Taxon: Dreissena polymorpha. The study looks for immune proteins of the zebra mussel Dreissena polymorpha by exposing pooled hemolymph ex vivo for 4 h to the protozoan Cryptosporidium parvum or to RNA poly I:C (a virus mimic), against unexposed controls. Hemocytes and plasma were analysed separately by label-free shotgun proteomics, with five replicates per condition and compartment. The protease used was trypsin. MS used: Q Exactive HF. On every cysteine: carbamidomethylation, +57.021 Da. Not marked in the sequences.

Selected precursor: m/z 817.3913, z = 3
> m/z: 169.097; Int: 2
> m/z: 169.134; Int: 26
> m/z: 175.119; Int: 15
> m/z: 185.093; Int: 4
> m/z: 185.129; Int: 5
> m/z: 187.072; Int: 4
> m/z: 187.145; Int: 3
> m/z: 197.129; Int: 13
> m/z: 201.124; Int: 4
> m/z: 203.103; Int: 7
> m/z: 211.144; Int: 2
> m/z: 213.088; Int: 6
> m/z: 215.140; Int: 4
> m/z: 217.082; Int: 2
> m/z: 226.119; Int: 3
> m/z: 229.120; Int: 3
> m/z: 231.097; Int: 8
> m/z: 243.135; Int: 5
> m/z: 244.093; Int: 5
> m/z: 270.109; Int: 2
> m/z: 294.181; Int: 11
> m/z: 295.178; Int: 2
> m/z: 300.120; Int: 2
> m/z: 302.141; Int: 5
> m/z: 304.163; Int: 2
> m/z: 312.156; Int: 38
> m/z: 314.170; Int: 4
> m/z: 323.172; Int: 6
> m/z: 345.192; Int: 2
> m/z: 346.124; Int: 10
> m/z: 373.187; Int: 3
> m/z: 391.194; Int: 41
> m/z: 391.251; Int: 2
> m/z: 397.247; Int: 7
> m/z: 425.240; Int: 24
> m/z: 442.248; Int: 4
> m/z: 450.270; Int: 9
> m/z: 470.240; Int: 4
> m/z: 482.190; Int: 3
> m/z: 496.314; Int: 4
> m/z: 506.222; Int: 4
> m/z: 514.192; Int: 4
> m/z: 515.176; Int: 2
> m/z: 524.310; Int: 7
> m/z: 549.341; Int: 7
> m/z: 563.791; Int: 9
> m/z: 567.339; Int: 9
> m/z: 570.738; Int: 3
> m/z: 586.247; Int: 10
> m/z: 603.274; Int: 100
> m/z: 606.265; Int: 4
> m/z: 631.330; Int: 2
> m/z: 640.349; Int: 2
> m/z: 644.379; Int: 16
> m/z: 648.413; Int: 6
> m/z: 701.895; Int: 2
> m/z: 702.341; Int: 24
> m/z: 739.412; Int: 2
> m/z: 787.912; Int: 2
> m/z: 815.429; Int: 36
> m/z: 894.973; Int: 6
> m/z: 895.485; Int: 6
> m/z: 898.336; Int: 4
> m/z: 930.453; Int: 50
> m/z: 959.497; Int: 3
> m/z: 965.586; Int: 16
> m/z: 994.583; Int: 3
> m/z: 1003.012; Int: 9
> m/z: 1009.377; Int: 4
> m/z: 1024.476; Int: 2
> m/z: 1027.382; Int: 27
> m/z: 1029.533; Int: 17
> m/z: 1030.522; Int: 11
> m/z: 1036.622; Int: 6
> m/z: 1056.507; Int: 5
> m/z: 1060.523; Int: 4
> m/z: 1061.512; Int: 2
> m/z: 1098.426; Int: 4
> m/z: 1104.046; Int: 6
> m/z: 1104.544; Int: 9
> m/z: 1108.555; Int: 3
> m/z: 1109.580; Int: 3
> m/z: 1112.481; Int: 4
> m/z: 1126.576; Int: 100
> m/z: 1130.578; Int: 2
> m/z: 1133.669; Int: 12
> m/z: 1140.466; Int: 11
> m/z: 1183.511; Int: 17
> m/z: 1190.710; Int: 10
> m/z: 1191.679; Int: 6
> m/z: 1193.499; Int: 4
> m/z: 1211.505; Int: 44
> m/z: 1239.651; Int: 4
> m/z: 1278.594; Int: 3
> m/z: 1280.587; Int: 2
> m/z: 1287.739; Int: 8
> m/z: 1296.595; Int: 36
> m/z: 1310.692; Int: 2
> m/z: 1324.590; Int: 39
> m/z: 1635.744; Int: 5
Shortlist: {"GGESDSETIELALPVDLVPDSER + a sodium ion in place of a proton (+21.982 Da) (site open)": "fairly high"}
Protein: Alpha-2-macroglobulin (DPMN_107739, A0A9D4K7I7)
Location: 1068-1090
Organism: Dreissena polymorpha
Neutral mass: 2449.152 Da
Peak labels: 169.134 int(PV-CO), 175.119 y1, 185.093 int(PD-CO), 185.129 int(LA), 187.072 int(GE), 187.145 int(TI-CO), 197.129 int(PV), 201.124 int(DL-CO), 203.103 int(ET-CO), 211.144 int(LP), 213.088 int(PD), 215.140 int(TI), 217.082 int(ES), 229.120 int(DL), 231.097 int(ET), 244.093 b3, 300.120 int(PDS), 302.141 y5++, 304.163 y2, 312.156 int(PVD), 373.187 y3-H2O, 391.194 y3, 425.240 int(LPVD), 506.222 y4, 515.176 b6-H2O, 524.310 int(PVDLV), 563.791 y10++, 586.247 y5-NH3, 603.274 y5, 702.341 y6, 787.912 y14++, 815.429 y7, 894.973 y16++, 930.453 y8, 959.497 y17++, 1003.012 y18++, 1009.377 b10-H2O, 1027.382 b10, 1029.533 y9, 1060.523 y19++, 1104.046 y20++, 1104.544 y20++ M+1, 1108.555 y10-H2O, 1126.576 y10, 1140.466 b11, 1183.511 a12, 1193.499 b12-H2O, 1211.505 b12, 1239.651 y11, 1296.595 a13, 1310.692 y12, 1324.590 b13, 1635.744 b16